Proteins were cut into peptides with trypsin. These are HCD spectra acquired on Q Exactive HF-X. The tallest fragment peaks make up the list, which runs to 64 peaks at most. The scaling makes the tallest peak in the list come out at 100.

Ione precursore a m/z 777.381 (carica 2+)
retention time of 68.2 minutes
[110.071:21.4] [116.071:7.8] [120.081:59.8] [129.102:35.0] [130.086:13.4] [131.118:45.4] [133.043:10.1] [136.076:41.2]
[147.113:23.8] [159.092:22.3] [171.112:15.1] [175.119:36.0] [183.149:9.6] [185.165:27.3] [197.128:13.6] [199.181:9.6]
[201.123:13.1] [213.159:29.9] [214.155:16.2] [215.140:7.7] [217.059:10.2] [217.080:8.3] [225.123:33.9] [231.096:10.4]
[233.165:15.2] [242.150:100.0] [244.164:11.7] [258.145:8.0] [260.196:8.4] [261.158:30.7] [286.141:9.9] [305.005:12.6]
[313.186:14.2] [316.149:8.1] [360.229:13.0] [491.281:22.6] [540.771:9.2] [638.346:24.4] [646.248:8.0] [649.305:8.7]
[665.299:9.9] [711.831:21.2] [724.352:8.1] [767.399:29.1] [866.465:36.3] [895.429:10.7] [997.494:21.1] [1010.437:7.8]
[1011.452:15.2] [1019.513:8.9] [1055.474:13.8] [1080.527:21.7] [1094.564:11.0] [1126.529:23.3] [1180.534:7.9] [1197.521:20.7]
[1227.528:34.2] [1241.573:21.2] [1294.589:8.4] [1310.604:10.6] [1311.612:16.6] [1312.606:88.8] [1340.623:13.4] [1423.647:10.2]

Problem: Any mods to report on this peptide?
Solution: No, none.

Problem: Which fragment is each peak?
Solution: 147.113 = y1 +K, 260.196 = y2 +L, 491.281 = y5 +SSG, 638.346 = y6 +F, 767.399 = y7 +E, 866.465 = y8 +V, 997.494 = y9 +M, 1126.529 = y10 +E, 1241.573 = y11 +D, 1312.606 = y12 +A, 242.150 = b2 +IQ, 313.186 = b3 +A, 129.102 = y1-H2O, 130.086 = y1-NH3, 1294.589 = y12-H2O, 1423.647 = y13-NH3, 711.831 = y13-H2O(2+), 225.123 = b2-NH3, 214.155 = a2, 171.112 = internal GL, 258.145 = internal SGL, 120.081 = Imm-F

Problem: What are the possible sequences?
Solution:
- IQADEMVEFSSGLK [confident]